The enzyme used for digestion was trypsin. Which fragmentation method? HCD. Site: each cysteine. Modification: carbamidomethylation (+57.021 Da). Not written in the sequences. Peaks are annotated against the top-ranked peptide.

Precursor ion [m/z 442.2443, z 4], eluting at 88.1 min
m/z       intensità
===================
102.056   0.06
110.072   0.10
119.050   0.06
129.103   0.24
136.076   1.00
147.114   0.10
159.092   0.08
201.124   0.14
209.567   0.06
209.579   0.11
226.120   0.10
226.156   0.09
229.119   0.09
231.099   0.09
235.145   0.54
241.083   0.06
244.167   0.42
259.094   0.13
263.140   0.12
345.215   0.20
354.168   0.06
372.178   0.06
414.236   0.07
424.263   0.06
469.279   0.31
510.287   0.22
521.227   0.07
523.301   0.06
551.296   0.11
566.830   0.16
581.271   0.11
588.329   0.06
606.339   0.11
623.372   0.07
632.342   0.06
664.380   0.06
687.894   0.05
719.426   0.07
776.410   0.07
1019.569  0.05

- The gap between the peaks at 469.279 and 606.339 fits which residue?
  Spacing 137.060 -> histidine (H), residue mass 137.059.

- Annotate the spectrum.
  147.11 is y1, 244.17 is y2, 469.28 is y4, 235.15 is y4²⁺, 606.34 is y5, 719.43 is y6, 424.26 is y7²⁺, 1019.57 is y9, 510.29 is y9²⁺, 566.83 is y10²⁺, 623.37 is y11²⁺, 687.89 is y12²⁺, 263.14 is b2, 521.23 is b4, 129.10 is y1-H2O, 226.16 is y2-H2O, 201.12 is VE-CO internal, 226.12 is PQ internal, 229.12 is VE internal, 231.10 is EE-CO internal, 241.08 is EE-H2O internal, 259.09 is EE internal, 354.17 is EEL-H2O internal, 372.18 is EEL internal, 414.24 is LGDK internal, 102.06 is imm E, 110.07 is imm H, 136.08 is imm Y

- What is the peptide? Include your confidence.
  YVEELLGDKLHPQPK - 0.99

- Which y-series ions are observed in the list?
  y1, y2, y4, y5, y6, y7, y9, y10, y11 and y12.